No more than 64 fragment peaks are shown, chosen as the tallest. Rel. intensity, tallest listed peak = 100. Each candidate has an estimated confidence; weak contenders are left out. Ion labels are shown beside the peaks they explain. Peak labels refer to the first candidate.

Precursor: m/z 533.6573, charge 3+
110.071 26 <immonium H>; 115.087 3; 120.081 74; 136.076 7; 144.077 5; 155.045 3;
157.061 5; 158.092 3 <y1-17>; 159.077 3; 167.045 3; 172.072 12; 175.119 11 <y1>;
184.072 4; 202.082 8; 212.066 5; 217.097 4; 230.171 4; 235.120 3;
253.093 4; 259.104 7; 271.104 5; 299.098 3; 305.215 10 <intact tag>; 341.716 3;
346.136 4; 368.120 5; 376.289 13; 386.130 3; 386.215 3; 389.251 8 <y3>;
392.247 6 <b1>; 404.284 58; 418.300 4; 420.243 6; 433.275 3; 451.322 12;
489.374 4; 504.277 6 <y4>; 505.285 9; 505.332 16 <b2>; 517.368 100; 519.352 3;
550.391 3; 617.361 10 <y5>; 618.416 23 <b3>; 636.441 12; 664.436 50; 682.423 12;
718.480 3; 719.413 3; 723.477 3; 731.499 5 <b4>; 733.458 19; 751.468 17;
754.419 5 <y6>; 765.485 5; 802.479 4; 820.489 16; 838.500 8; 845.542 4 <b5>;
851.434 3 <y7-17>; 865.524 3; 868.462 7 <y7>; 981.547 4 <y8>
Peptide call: (+304.21)-SLIINHLDLTR (high)
Mods: a TMTpro tag on the N-terminus; Molecular formula: C65[13C]7H124N18[15N]2O20; Calculated mass: 1597.9476 Da; Share of listed intensity explained: 21%; Cleavages seen: 9 of 10; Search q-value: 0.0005; Source protein: Tetratricopeptide repeat protein 12 (TTC12, Q9H892); Position in protein: 375-385; Taxon: Homo sapiens; Neutral mass: 1597.950 Da; Residues the ladder does not order: L9-T10

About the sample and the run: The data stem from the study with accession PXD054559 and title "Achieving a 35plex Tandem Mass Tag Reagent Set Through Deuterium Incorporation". Sample origin: Homo sapiens. Sample details: material: cells. The proteins had been digested by trypsin. The peptide ions were fragmented by HCD.